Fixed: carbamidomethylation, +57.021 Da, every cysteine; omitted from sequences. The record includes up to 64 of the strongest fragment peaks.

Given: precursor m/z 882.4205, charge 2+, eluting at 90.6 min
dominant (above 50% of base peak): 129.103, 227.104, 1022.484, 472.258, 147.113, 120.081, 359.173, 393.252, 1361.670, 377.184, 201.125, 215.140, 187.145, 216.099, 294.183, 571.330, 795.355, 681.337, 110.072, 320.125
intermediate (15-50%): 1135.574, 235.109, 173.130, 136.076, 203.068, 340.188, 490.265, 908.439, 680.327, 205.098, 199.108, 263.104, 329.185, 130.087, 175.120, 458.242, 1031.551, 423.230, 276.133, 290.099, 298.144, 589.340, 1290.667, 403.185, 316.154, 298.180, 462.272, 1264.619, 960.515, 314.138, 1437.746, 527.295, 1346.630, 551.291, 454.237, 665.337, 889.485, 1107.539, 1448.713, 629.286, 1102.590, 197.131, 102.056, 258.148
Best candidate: ISDSPEINIDEQFEK [90%]
Mods: none
Theoretical neutral mass: 1762.8261 Da
Mass error: +0.2 ppm
Matched intensity: 42%
From protein: Small ribosomal subunit protein mS29 (CAALFM_C602370CA, A0A1D8PPW1)
Residues: 445-459
Taxon: Candida albicans
Observed mass: 1762.826 Da
Order not fixed by the main ion series: I1-S2, F13-E14
Assigned peaks:
102.056  imm. E
120.081  imm. F
129.103  y1-H2O
130.087  y1-NH3
147.113  y1
173.130  a2
201.125  b2
258.148  y2-H2O
290.099  int(SDS)
298.144  b3-H2O
314.138  int(SPE)
316.154  b3
340.188  int(PEI)
403.185  b4
423.230  y3
551.291  y4
629.286  b6
680.327  y5
681.337  y11++
795.355  y6
908.439  y7
1022.484  y8
1135.574  y9
1264.619  y10
1361.670  y11
1448.713  y12

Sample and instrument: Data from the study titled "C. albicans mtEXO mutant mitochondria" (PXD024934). This sample is of Candida albicans origin. Digested with trypsin. Fragmentation by HCD; spectra measured on LTQ Orbitrap Elite.